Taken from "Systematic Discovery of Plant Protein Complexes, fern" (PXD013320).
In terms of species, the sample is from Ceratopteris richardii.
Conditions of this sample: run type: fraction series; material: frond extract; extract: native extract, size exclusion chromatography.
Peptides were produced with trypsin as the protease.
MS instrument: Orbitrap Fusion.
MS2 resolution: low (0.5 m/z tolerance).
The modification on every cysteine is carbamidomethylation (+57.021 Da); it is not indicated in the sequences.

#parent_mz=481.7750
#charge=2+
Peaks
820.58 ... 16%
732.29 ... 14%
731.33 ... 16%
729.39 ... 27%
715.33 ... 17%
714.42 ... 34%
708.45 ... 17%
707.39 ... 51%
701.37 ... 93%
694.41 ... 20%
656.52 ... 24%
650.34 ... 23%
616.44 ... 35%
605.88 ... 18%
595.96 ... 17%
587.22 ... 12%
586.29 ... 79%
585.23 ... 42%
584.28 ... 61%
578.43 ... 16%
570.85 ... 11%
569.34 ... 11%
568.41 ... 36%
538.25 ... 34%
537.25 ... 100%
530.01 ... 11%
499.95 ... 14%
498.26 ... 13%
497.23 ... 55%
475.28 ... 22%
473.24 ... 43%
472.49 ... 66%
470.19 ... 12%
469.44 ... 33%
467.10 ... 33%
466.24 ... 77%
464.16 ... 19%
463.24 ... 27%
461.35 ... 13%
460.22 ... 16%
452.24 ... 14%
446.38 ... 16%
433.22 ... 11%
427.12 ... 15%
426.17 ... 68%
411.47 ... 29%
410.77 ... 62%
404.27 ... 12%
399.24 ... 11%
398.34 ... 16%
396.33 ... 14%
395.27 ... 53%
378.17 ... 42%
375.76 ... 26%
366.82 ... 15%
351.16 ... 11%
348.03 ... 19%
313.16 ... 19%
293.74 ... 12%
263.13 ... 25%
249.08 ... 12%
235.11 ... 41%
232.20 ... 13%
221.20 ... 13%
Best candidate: AALGLAAYGR
Chance of being right: 99%
Competing matches: none close
Modified residues: none
Formula: C43H71N13O12
Monoisotopic mass: 961.5345 Da
Mass error: +1.0 ppm
Explained intensity: 44%
Backbone bonds with an ion: 8 of 9
Protein: GH18 domain-containing protein (KP509_01G059200, A0A8T2VHD0)
Residues: 254-263
Taxon: Ceratopteris richardii
Observed mass: 961.535 Da
Fragment annotation:
232.20,y2
313.16,b4
395.27,y3
396.33,y3 M+1
410.77,y8^2
426.17,b5
427.12,b5 M+1
446.38,y9^2
466.24,y4
467.10,y4 M+1
472.49,p-H2O^2
497.23,b6
498.26,b6 M+1
537.25,y5
538.25,y5 M+1
568.41,b7
569.34,b7 M+1
650.34,y6
707.39,y7
708.45,y7 M+1
731.33,b8
820.58,y8